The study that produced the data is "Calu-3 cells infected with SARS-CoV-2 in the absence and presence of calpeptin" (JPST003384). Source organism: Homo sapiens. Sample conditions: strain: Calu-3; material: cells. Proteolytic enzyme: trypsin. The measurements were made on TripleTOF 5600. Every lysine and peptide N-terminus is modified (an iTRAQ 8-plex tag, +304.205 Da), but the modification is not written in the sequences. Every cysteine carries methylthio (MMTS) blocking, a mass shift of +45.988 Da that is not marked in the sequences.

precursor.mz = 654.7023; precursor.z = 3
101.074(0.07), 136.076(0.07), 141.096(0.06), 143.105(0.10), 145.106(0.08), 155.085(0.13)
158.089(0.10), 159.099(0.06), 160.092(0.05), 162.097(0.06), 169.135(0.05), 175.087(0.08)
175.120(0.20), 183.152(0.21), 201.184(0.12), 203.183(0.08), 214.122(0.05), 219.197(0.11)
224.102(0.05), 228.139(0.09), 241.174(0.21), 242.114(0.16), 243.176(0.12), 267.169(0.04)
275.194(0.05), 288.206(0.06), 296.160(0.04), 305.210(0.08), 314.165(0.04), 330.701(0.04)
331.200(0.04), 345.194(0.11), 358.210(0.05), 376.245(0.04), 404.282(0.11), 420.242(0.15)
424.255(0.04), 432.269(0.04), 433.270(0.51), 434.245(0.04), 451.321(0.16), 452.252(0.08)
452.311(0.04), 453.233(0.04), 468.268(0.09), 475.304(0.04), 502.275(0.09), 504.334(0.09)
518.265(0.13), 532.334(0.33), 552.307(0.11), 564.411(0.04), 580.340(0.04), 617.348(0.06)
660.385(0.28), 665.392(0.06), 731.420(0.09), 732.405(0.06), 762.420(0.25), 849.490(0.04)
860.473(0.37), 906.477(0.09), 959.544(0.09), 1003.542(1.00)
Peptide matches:
- QVQAEVPGSPIFVMR | good, 90%
Modified residues: only the fixed ones
Formula: C81[13C]7H144N23[15N]O24S
Error: +7.1 ppm
Bonds covered: 9 of 14
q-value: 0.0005
Order not shown by the fragments: Q3-E5, G8-S9, F12-M14
Fragment assignments:
175.120,y(1)
224.102,int. PGS-H2O
242.114,int. PGS
305.210,whole tag
358.210,int. PIF
433.270,b(1)
452.252,int. PGSPI
502.275,y(9)^2
532.334,b(2)
552.307,y(4)
665.392,y(5)
762.420,y(6)
860.473,b(5)
906.477,y(8)
959.544,b(6)
1003.542,y(9)